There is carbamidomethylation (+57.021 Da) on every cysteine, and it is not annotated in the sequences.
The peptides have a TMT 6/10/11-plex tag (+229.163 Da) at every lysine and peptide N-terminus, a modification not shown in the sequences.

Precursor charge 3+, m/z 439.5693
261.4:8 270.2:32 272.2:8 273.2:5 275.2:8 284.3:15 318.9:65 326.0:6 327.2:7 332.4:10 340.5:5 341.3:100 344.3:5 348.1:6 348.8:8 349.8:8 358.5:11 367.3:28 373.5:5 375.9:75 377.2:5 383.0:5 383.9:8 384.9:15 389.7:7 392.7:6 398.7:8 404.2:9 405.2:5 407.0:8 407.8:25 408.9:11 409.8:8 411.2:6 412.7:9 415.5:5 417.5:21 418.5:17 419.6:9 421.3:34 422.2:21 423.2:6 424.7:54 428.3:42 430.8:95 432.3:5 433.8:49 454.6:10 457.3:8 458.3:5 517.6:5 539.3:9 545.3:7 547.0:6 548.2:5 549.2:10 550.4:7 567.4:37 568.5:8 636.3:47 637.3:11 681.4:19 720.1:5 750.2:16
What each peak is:
m/z 539.3: y4
m/z 270.2: y4(2+)
m/z 636.3: y5 +P
m/z 318.9: y5(2+)
m/z 750.2: y6 +N
m/z 375.9: y6(2+)
m/z 432.3: y7(2+) +I
m/z 367.3: b1 +H
m/z 567.4: b3 +SI
m/z 284.3: b3(2+)
m/z 681.4: b4 +N
m/z 341.3: b4(2+)
m/z 389.7: b5(2+) +P
m/z 272.2: y2-17
m/z 549.2: b3-18
m/z 332.4: b4-18(2+)
m/z 433.8: parent-18(3+)
m/z 568.5: b3 13C
m/z 637.3: y5 13C
Assignment: HSINPYSNR
Chance of being right: 99%
Competing matches: none in contention
Molecular formula: C54[13C]4H90N17[15N]O17
Calculated monoisotopic mass: 1315.6836 Da
Bonds covered: 5 of 8
Protein's organism: Homo sapiens
Observed mass: 1315.686 Da

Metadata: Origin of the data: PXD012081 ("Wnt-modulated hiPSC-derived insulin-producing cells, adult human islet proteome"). organism=Homo sapiens. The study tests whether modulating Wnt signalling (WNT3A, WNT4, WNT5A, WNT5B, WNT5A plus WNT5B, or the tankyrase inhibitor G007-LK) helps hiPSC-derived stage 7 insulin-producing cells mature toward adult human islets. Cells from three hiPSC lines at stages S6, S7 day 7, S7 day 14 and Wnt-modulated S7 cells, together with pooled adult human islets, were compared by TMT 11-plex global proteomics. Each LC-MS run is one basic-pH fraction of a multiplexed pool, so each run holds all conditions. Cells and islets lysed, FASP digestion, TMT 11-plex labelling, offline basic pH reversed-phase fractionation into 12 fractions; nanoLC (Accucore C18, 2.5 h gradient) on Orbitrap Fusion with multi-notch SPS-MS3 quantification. Sample details: run type: fraction series; material: hiPSC-derived pancreatic endocrine cells and adult pancreatic islets (mixed in TMT pool); extract: basic pH reversed-phase peptide fraction. Enzyme: trypsin. Fragmentation by CID; spectra measured on Orbitrap Fusion. Fragment masses are of low resolution, good to about 0.5 m/z.